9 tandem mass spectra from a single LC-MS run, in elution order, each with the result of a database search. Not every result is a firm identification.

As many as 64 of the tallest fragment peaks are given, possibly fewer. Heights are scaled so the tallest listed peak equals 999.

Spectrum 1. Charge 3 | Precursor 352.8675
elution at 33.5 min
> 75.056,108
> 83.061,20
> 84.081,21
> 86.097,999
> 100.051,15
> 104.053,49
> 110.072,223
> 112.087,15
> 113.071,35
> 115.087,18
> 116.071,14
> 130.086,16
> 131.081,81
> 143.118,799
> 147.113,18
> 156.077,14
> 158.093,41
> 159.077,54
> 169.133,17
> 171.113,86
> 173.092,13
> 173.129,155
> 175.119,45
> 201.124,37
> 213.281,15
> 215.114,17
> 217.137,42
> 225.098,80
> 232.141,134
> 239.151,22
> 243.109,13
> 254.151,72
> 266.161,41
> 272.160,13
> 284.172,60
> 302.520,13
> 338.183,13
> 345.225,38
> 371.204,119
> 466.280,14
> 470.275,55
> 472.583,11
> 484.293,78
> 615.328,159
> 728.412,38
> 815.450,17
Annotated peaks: 84.08 is Imm-K-NH3 | 86.10 is Imm-L/I | 104.05 is Imm-M | 110.07 is Imm-H | 130.09 is y1-NH3 | 131.08 is AS-CO internal | 143.12 is a2 | 147.11 is y1 | 159.08 is AS internal | 171.11 is b2 | 173.13 is SI-CO internal | 201.12 is SI internal | 225.10 is SH internal | 254.15 is IAS-H2O internal | 266.16 is y2-H2O | 272.16 is IAS internal | 284.17 is y2 | 338.18 is ISH internal | 371.20 is y3 | 466.28 is y4-H2O | 484.29 is y4 | 615.33 is y5 | 728.41 is y6 | 815.45 is y7
Match: GIASIMISHK, 0.99
Matched intensity: 82% | Cleavages seen: 8 of 9

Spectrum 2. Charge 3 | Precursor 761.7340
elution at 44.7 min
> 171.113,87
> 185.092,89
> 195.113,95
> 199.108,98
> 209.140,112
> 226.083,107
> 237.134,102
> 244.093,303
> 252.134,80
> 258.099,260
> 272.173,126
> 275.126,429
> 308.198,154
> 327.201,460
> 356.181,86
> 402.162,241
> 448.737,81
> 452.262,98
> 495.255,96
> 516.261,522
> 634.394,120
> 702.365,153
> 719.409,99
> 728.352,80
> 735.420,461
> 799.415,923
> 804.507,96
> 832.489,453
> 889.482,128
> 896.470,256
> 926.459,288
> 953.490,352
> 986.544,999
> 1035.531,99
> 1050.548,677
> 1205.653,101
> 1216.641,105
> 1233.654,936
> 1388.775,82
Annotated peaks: 171.11 is PT-CO internal | 185.09 is PS internal | 195.11 is PP internal | 199.11 is PT internal | 226.08 is NE-H2O internal | 244.09 is NE internal | 252.13 is PGP internal | 272.17 is y2 | 308.20 is PPI internal | 327.20 is PTK internal | 402.16 is b4 | 448.74 is y8++ | 452.26 is y4-CH4SO | 516.26 is y4 | 702.37 is y6 | 728.35 is b7 | 735.42 is y7-CH4SO | 799.42 is y7 | 896.47 is y8 | 926.46 is b9 | 953.49 is y9 | 986.54 is y10-CH4SO | 1050.55 is y10 | 1205.65 is a12 | 1233.65 is b12
Match: SANEPTKPTPPIPGPPSVPM(ox)PR, 0.90
Matched intensity: 77% | Cleavages seen: 10 of 21

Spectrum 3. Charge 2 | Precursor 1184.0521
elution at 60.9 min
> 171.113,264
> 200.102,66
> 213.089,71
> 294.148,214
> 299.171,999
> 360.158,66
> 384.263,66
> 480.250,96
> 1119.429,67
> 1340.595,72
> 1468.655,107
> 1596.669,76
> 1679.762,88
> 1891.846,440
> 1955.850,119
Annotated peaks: 171.11 is b2 | 200.10 is AQ internal | 213.09 is PD internal | 294.15 is y2 | 299.17 is b3 | 360.16 is PDF internal | 480.25 is y4 | 1340.60 is y14 | 1468.66 is y16 | 1679.76 is y19-CH4SO | 1891.85 is y21-CH4SO | 1955.85 is y21
Match: VAQLPDFGAGAM(ox)SGPDGGSGVSVM(ox)K, 0.90
Matched intensity: 93% | Cleavages seen: 7 of 24

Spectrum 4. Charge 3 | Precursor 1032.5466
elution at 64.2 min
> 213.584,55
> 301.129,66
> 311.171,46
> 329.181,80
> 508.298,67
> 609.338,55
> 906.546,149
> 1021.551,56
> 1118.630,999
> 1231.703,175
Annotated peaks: 301.13 is NW internal | 311.17 is b3-H2O | 329.18 is b3 | 508.30 is y4 | 609.34 is y5 | 906.55 is y8 | 1118.63 is y10 | 1231.70 is y11
Match: ITNWNDPAIAKDNPDAKLPDLAITPVHR, 0.60 / none of these, 0.40

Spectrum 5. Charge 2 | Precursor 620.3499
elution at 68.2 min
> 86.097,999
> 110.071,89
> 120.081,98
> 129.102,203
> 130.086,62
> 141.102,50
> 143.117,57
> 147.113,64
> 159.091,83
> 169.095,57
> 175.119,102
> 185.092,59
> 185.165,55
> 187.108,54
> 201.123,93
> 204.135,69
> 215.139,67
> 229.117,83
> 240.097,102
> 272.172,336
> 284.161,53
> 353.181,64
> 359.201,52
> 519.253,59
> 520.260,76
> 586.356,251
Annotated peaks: 86.10 is Imm-L/I | 129.10 is y1-H2O | 130.09 is y1-NH3 | 147.11 is y1 | 185.09 is PS internal | 187.11 is y2-NH3 | 201.12 is TV internal | 204.14 is y2 | 215.14 is LT internal | 240.10 is b2 | 284.16 is VPS internal | 353.18 is b3 | 586.36 is y6
Match: (pyro)-QQLTTVPSVVGK, 0.90
Matched intensity: 64% | Cleavages seen: 5 of 11

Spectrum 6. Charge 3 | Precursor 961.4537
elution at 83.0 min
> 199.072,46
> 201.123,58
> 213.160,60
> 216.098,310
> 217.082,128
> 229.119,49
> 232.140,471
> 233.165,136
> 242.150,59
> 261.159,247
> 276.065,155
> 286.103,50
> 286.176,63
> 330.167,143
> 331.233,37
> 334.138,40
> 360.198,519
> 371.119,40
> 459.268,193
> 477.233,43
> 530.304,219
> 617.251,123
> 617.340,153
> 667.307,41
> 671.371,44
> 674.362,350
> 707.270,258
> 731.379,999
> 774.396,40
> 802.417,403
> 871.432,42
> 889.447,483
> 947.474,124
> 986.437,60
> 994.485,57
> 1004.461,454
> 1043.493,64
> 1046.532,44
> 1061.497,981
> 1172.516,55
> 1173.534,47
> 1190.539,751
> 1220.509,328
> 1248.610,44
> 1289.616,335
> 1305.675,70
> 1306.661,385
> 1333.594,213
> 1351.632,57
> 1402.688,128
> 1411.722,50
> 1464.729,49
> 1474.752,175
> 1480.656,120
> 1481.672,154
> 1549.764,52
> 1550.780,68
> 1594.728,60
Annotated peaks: 199.07 is SE-H2O internal | 201.12 is SI internal | 213.16 is LV internal | 216.10 is SAG internal | 217.08 is SE internal | 229.12 is VE internal | 232.14 is y2 | 233.17 is IF-CO internal | 261.16 is IF internal | 276.07 is b2 | 330.17 is ISE internal | 360.20 is y3 | 459.27 is y4 | 477.23 is SEIF internal | 530.30 is y5 | 617.34 is y6 | 667.31 is b12++ | 674.36 is y7 | 707.27 is b6 | 731.38 is y8 | 802.42 is y9 | 871.43 is y10-H2O | 889.45 is y10 | 1043.49 is y12-H2O | 1061.50 is y12 | 1172.52 is y13-H2O | 1190.54 is y13 | 1220.51 is b11 | 1289.62 is y14 | 1333.59 is b12 | 1402.69 is y15 | 1480.66 is b13 | 1549.76 is y16 | 1550.78 is y16 iso1
Match: DC(cam)TSKDPSISEIFLVEGDSAGGSAVQGR, 0.99
Matched intensity: 79% | Cleavages seen: 17 of 27

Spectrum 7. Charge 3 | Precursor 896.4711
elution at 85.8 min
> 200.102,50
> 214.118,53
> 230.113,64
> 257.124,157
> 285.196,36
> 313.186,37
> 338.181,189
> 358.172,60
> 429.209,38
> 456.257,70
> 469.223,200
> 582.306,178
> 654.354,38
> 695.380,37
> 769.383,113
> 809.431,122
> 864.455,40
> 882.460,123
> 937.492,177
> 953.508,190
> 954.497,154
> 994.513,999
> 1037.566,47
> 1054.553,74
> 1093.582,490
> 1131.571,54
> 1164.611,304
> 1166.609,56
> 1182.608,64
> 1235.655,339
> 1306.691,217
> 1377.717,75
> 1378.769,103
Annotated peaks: 200.10 is QA internal | 214.12 is AAA internal | 230.11 is TQ internal | 257.12 is QQ internal | 313.19 is AAAV internal | 338.18 is y2 | 358.17 is TQQ internal | 429.21 is ATQQ internal | 456.26 is b4 | 469.22 is y3 | 582.31 is y4 | 654.35 is b6 | 769.38 is b7 | 809.43 is y6 | 864.46 is b8-H2O | 882.46 is b8 | 937.49 is y7 | 953.51 is b9 | 994.51 is y8 | 1054.55 is b10 | 1093.58 is y9 | 1164.61 is y10 | 1166.61 is b23-H2O++ | 1182.61 is b11 | 1235.66 is y11 | 1306.69 is y12 | 1377.72 is y13
Match: LDARPTDLATQQAAAAVGQNILMYR, 0.99
Matched intensity: 91% | Cleavages seen: 18 of 24

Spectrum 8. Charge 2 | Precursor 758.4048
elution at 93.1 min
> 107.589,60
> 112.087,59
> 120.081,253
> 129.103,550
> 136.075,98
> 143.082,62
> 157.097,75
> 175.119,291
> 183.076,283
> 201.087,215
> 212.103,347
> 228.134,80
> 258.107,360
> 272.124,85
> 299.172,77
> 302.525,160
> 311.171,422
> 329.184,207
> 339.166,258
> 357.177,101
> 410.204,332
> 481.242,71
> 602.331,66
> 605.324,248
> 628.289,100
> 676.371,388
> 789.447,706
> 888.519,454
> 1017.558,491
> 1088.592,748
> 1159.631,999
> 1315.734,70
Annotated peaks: 112.09 is Imm-R-NH3 | 129.10 is GV-CO internal | 143.08 is AA internal | 157.10 is GV internal | 175.12 is y1 | 183.08 is b2-H2O | 201.09 is b2 | 228.13 is AGV internal | 258.11 is b3 | 272.12 is AAE internal | 299.17 is AGVA internal | 329.18 is a4 | 339.17 is b4-H2O | 357.18 is b4 | 410.20 is b5-H2O | 481.24 is b6-H2O | 605.32 is y5 | 628.29 is b7 | 676.37 is y6 | 789.45 is y7 | 888.52 is y8 | 1017.56 is y9 | 1088.59 is y10 | 1159.63 is y11 | 1315.73 is y13
Match: EAGVAAEVIASITER, 0.99
Matched intensity: 84% | Cleavages seen: 10 of 14 | Source protein: Alpha-ketoacid dehydrogenase subunit beta (NMQ05_09280, A0ACD4B147)

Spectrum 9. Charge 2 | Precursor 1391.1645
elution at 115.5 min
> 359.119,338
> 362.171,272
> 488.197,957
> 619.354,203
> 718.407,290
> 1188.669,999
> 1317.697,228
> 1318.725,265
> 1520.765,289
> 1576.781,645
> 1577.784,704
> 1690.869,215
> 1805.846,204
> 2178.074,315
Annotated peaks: 359.12 is DAGD internal | 362.17 is b3 | 488.20 is PSTSD internal | 619.35 is y5 | 718.41 is y6 | 1188.67 is y10 | 1317.70 is y11 | 1576.78 is y14 | 1577.78 is y14 iso1
Match: VFDAGDPSTSDIGSDEPPYIVMELVK, 0.60 / none of these, 0.40

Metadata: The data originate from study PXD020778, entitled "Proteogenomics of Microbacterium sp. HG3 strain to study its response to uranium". The biological source of the sample is Microbacterium sp. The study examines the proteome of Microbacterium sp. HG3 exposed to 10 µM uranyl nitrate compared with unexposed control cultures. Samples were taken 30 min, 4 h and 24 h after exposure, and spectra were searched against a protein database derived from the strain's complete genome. Sample conditions: strain: HG3. The protease here was trypsin. Spectra were acquired on Q Exactive HF.